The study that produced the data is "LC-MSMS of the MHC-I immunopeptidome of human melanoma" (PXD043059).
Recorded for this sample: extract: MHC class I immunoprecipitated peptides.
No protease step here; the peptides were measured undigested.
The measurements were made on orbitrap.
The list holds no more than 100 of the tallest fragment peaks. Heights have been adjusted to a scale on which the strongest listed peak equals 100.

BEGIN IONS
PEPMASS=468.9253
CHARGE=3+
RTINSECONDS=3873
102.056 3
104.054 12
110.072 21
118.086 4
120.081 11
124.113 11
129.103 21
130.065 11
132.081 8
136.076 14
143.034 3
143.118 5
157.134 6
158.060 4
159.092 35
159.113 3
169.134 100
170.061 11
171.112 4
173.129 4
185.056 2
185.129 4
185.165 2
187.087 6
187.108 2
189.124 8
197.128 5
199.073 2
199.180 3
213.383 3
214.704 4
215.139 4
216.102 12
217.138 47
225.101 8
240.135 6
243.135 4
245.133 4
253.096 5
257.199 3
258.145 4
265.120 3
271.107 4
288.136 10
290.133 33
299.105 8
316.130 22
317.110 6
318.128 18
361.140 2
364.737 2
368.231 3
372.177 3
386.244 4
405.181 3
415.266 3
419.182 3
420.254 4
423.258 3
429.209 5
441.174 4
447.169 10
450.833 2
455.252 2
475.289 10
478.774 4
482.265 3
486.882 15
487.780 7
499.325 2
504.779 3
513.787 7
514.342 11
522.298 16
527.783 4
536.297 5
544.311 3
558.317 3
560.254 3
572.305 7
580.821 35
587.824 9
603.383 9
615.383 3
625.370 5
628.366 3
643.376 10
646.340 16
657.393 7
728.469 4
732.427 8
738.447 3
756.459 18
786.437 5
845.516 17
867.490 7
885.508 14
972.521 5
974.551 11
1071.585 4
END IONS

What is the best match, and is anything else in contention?
LMWELEKKSAVA (confidence 99%)

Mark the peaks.
imm E at 102.056; imm M at 104.054; imm W at 159.092; y2-H2O at 171.112; y2 at 189.124; a2 at 217.138; int(SAV-H2O) at 240.135; b2 at 245.133; int(SAV) at 258.145; int(ELE) at 372.177; int(KKSA) at 415.266; y8^2 at 423.258; int(MWE) at 447.169; y5 at 475.289; y9-H2O^2 at 478.774; y9^2 at 487.780; int(LEKK) at 499.325; b4 at 560.254; y10-NH3^2 at 572.305; y10^2 at 580.821; y6 at 603.383; y11^2 at 646.340; y7 at 732.427; y8 at 845.516; y9 at 974.551

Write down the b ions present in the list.
b2 and b4.

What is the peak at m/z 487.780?
What appears at m/z 487.780 is y9^2, namely the last 9 residues (ELEKKSAVA), charge 2+.

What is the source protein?
Eukaryotic translation initiation factor 3 subunit H (EIF3H, O15372), residues 214 to 225.